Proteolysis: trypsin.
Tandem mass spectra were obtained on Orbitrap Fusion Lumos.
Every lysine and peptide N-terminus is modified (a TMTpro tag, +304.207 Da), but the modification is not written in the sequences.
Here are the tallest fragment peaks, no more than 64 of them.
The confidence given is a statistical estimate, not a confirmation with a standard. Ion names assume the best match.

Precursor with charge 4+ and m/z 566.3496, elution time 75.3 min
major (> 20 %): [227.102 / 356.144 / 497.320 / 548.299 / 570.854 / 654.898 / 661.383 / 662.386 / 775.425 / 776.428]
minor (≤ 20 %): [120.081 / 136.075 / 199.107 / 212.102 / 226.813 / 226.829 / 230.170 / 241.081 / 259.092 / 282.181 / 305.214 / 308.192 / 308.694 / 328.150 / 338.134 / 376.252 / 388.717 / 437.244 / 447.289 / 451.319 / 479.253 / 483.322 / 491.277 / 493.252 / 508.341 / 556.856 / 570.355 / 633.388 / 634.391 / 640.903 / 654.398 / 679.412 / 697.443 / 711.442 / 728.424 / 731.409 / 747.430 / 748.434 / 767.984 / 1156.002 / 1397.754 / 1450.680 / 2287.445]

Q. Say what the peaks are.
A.
y1	451.319
y2	508.341
y4	728.424
b1	376.252
b2	447.289
b4 2+	497.320
b5 2+	570.854
b7 2+	654.898
b8 2+	711.442
b9 2+	767.984
internal-PAI	282.181
imm F	120.081
imm Y	136.075
cleaved tag	305.214

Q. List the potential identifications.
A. {"AANKFPAIIYGGK": "99%"}

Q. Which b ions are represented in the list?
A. b1, b2, b4, b5, b7, b8 and b9.

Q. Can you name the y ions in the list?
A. y1, y2 and y4.

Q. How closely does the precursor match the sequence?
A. By calculation the m/z is 566.3502, which means an error of -1.1 ppm.